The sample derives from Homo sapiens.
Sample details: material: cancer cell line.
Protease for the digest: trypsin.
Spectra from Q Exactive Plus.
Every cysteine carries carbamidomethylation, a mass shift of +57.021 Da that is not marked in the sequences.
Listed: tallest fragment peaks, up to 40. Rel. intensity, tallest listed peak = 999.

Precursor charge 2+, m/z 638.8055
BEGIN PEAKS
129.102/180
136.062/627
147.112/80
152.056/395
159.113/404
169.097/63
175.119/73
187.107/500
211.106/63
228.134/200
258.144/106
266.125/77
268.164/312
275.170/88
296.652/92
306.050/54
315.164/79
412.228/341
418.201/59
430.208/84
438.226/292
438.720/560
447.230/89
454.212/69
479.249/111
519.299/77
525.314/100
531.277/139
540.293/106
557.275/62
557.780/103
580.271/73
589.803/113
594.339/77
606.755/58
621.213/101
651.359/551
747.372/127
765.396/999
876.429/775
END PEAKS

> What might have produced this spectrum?
* VSVQNGS(ph)IHQK - secure, 99%

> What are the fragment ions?
129.10: y1-H2O, 147.11: y1, 159.11: a2, 169.10: b2-H2O, 187.11: b2, 228.13: internal-VQ, 258.14: y2-NH3, 266.13: internal-HQ, 268.16: b3-H2O, 275.17: y2, 315.16: internal-SVQ, 412.23: y3, 447.23: y8-H3PO4^2, 525.31: y4, 594.34: y5-H3PO4, 651.36: y6-H3PO4, 765.40: y7-H3PO4

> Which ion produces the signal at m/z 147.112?
m/z 147.112, ion y1, the last residue (K), charge 1+.

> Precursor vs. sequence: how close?
The theoretical value, m/z 638.8059, yields a relative error of -0.6 ppm.

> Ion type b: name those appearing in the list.
b2.

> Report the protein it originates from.
YTH domain-containing family protein 3 (YTHDF3, Q7Z739), residues 17 to 27.